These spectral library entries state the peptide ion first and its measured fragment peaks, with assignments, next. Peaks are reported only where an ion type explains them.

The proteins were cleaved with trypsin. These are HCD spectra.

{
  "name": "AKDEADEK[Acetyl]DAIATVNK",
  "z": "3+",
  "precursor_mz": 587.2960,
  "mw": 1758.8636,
  "ions": [[126.091, 0.606, "imm. K(ac)-NH3"], [129.102, 0.483, "y1-H2O"], [147.113, 0.081, "y1"], [157.133, 0.100, "internal AI-CO"], [173.092, 0.062, "internal AT"], [185.129, 0.077, "internal AI"], [187.071, 0.057, "internal AD"], [200.139, 0.115, "b2"], [201.123, 0.056, "internal TV"], [244.128, 0.128, "y2-NH3"], [245.077, 0.107, "internal DE"], [261.156, 0.455, "y2"], [282.145, 0.075, "internal EK[Acetyl]-H2O"], [286.140, 0.130, "internal K[Acetyl]D"], [300.155, 0.125, "internal EK[Acetyl]"], [315.166, 0.105, "b3"], [316.114, 0.067, "internal DEA"], [360.224, 0.193, "y3"], [397.169, 0.091, "internal DEK[Acetyl]-H2O"], [415.182, 0.073, "internal DEK[Acetyl]"], [444.206, 0.096, "b4"], [461.272, 0.338, "y4"], [514.299, 0.085, "y5-H2O"], [522.728, 0.200, "b9^2+"], [532.309, 1.000, "y5"], [558.245, 0.106, "b10^2+"], [630.272, 0.205, "b6"], [645.393, 0.412, "y6"], [716.430, 0.270, "y7"], [759.315, 0.148, "b7"], [831.457, 0.347, "y8"], [929.420, 0.088, "b8"], [1044.447, 0.163, "b9"], [1115.483, 0.244, "b10"]]
}
Reliability: probable, 90%